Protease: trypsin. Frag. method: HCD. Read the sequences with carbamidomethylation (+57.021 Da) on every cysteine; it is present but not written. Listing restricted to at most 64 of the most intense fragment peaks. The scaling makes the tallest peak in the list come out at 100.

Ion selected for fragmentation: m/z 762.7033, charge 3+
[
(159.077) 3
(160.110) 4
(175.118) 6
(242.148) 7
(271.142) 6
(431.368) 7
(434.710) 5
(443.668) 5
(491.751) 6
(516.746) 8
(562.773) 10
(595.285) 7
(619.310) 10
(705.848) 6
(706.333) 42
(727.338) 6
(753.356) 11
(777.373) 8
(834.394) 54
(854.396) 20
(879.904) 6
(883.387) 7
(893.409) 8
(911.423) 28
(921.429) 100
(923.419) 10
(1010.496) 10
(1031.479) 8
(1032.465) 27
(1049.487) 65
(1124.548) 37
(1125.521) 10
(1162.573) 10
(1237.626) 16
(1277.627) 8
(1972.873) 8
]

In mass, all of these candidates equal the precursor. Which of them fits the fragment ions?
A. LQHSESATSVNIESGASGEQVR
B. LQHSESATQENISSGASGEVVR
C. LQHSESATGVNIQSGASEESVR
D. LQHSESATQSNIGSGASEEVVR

Answer C: LQHSESATGVNIQSGASEESVR. Count the b and y ions that match: 5 for A, 5 for B, 17 for C and 5 for D.

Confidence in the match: confident
Fragment ions:
159.08 internal-SA
175.12 y1
242.15 b2
271.14 internal-GVN
562.77 b11++
595.29 b5
619.31 y5
706.33 y6
753.36 b7
777.37 y7
834.39 y8
854.40 b8
893.41 b9-H2O
911.42 b9
921.43 y9
1010.50 b10
1031.48 y10-H2O
1032.47 y10-NH3
1049.49 y10
1124.55 b11
1162.57 y11
1237.63 b12